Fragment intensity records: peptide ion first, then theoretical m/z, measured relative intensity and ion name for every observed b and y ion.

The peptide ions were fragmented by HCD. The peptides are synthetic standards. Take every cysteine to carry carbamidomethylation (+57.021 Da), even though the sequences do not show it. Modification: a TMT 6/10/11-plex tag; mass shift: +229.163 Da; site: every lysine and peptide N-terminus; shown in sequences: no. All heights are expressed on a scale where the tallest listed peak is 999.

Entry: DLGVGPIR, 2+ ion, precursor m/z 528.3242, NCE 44
- 175.119, 999 [y1]
- 271.176, 90 [y5^2]
- 288.203, 30 [y2]
- 345.197, 609 [b1]
- 385.256, 50 [y3]
- 442.277, 90 [y4]
- 458.281, 150 [b2]
- 515.303, 629 [b3]
- 541.346, 30 [y5]
- 598.367, 110 [y6]
- 614.371, 190 [b4]
- 671.393, 589 [b5]
- 711.451, 470 [y7]
- 768.445, 30 [b6]

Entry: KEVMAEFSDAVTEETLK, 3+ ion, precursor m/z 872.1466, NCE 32
- 294.218, 10 [b1^2]
- 358.739, 50 [b2^2]
- 376.276, 310 [y1]
- 408.273, 70 [b3^2]
- 473.793, 90 [b4^2]
- 489.360, 180 [y2]
- 509.312, 110 [b5^2]
- 573.833, 350 [b6^2]
- 587.428, 10 [b1]
- 590.407, 250 [y3]
- 647.367, 250 [b7^2]
- 690.883, 140 [b8^2]
- 716.471, 20 [b2]
- 719.450, 250 [y4]
- 748.397, 999 [b9^2]
- 783.916, 979 [b10^2]
- 815.539, 20 [b3]
- 833.450, 400 [b11^2]
- 848.493, 220 [y5]
- 883.974, 110 [b12^2]
- 946.580, 20 [b4]
- 948.495, 70 [b13^2]
- 949.540, 450 [y6]
- 1013.016, 60 [b14^2]
- 1017.617, 20 [b5]
- 1048.609, 100 [y7]
- 1063.540, 20 [b15^2]
- 1119.646, 60 [y8]
- 1120.082, 10 [b16^2]
- 1146.659, 40 [b6]
- 1234.673, 30 [y9]
- 1293.728, 10 [b7]
- 1321.705, 30 [y10]
- 1468.773, 10 [y11]
- 1495.787, 20 [b9]
- 1566.824, 20 [b10]

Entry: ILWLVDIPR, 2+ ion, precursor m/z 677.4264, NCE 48
- 175.119, 929 [y1]
- 272.172, 999 [y2]
- 343.254, 739 [b1]
- 385.256, 579 [y3]
- 456.338, 609 [b2]
- 500.283, 30 [y4]
- 599.351, 30 [y5]
- 642.418, 320 [b3]
- 712.435, 30 [y6]
- 755.502, 140 [b4]
- 854.570, 20 [b5]
- 898.515, 20 [y7]
- 969.597, 60 [b6]
- 1011.599, 30 [y8]

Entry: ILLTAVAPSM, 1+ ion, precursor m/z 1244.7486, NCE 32
- 334.143, 50 [y3]
- 343.254, 180 [b1]
- 405.180, 30 [y4]
- 456.338, 310 [b2]
- 569.422, 350 [b3]
- 670.470, 490 [b4]
- 741.507, 839 [b5]
- 840.576, 999 [b6]
- 911.613, 819 [b7]